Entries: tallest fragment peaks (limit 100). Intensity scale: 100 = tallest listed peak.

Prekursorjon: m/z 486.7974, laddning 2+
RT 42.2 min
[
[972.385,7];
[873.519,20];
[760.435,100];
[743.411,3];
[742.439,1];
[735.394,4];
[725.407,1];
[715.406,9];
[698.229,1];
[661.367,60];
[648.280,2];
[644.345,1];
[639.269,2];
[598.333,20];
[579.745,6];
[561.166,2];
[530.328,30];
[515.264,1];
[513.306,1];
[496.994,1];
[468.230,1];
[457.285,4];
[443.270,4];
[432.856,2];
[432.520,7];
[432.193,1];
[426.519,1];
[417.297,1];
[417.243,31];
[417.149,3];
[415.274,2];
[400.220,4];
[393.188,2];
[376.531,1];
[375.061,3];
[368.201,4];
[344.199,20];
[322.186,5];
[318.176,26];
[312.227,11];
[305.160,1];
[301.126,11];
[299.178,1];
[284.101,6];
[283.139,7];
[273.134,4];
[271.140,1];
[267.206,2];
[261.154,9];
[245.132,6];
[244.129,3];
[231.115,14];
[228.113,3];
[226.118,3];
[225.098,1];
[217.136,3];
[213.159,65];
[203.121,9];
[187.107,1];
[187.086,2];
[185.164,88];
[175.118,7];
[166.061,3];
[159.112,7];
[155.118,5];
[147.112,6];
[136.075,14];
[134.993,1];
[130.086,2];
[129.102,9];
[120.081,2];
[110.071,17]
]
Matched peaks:
y1-H2O 129.102
y1-NH3 130.086
y1 147.112
a2 185.164
internal-VM-CO 203.121
b2 213.159
internal-ML-CO 217.136
internal-VM 231.115
y2-NH3 244.129
internal-ML 245.132
y2 261.154
internal-VGN 271.140
b3 312.227
y3 318.176
internal-LVM 344.199
y4-NH3 400.220
a4 415.274
y4 417.243
b4 443.270
internal-LVML 457.285
y5-NH3 513.306
y5 530.328
y6-NH3 644.345
y6 661.367
y7-NH3 743.411
y7 760.435
y8 873.519
Best match: VLVMLVGNK (confidence 99%)
Modifications: none
Elemental formula: C44H81N11O11S
Share of listed intensity explained: 74%
Bonds covered: 8 of 8
From protein: Ras-related protein Rab-17 (RAB17, Q9H0T7)
Neutral mass: 971.580 Da

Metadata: The biological material was derived from Homo sapiens. Fragmentation technique: HCD.